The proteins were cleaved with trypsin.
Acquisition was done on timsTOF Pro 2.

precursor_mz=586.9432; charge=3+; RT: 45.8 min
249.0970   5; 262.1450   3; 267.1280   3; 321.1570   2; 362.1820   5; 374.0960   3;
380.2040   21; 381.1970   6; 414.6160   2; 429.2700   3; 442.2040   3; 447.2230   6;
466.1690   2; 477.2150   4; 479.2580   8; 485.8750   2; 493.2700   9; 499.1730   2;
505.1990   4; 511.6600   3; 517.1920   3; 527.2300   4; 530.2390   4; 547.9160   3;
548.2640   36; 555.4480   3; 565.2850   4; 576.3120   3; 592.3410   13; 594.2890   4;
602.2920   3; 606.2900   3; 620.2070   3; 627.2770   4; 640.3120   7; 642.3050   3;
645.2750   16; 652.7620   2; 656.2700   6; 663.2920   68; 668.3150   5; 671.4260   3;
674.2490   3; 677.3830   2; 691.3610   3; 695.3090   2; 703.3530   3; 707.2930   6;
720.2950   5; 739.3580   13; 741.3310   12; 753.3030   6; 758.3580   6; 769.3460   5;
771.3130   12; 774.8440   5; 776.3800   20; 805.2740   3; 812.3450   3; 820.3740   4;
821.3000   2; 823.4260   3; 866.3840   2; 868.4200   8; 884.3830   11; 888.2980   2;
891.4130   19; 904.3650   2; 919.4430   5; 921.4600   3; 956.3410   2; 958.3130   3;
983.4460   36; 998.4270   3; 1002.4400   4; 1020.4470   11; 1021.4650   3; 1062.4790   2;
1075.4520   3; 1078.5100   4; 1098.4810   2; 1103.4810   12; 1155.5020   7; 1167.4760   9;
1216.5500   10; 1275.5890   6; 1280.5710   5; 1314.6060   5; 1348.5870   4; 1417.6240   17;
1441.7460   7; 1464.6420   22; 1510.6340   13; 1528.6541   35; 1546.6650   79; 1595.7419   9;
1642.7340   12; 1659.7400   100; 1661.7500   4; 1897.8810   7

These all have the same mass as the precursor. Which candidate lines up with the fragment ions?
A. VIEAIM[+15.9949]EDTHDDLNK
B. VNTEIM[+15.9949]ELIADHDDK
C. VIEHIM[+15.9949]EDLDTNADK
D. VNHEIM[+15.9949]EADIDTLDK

C fits best.

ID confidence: 99%
Peaks accounted for: y2+ = 262.1450, y4+ = 447.2230, b4+ = 479.2580, int IM[+15.9949]ED = 505.1990, int EHIM[+15.9949] = 527.2300, y5+ = 548.2640, b5+ = 592.3410, b10++ = 606.2900, y6-H2O+ = 645.2750, y6+ = 663.2920, y7-H2O+ = 758.3580, y7+ = 776.3800, b7+ = 868.4200, y8+ = 891.4130, b8+ = 983.4460, y9-H2O+ = 1002.4400, y9+ = 1020.4470, b9-H2O+ = 1078.5100, y10-CH4SO+ = 1103.4810, y10+ = 1167.4760, y11+ = 1280.5710, y12+ = 1417.6240, y13-H2O+ = 1528.6541, y13+ = 1546.6650, y14-CH4SO+ = 1595.7419, y14-NH3+ = 1642.7340, y14+ = 1659.7400